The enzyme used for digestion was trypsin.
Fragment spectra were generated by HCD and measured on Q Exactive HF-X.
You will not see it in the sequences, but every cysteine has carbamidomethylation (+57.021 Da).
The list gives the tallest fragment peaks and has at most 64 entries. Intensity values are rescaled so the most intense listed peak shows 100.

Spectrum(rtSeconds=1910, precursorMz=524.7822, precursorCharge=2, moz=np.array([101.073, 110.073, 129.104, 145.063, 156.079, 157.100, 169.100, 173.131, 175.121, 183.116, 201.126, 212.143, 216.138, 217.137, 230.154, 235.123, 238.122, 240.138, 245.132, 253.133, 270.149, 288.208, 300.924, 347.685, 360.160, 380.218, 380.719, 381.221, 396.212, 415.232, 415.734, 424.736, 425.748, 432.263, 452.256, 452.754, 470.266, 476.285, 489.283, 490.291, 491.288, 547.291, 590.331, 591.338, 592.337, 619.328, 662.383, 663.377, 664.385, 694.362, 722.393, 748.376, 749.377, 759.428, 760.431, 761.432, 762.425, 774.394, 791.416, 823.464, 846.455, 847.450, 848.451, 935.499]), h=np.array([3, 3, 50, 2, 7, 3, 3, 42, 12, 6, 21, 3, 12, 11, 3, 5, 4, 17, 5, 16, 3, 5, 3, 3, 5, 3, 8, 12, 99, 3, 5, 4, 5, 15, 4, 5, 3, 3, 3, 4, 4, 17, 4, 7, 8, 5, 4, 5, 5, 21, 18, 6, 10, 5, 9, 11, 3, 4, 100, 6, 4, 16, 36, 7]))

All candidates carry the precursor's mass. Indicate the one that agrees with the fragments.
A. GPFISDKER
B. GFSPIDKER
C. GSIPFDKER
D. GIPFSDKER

C; GSIPFDKER. Per candidate, the matched b and y ions number 4 for A, 3 for B, 9 for C and 4 for D.

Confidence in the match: very high
Annotated peaks:
- 145.063: b2
- 173.131: internal-SI-CO
- 175.121: y1
- 183.116: internal-SI-H2O
- 201.126: internal-SI
- 217.137: internal-PF-CO
- 230.154: a3
- 240.138: b3-H2O
- 245.132: internal-PF
- 347.685: y5++
- 360.160: internal-PFD
- 396.212: y6++
- 415.232: y3-NH3
- 432.263: y3
- 452.754: y7++
- 547.291: y4
- 694.362: y5
- 774.394: y6-NH3
- 791.416: y6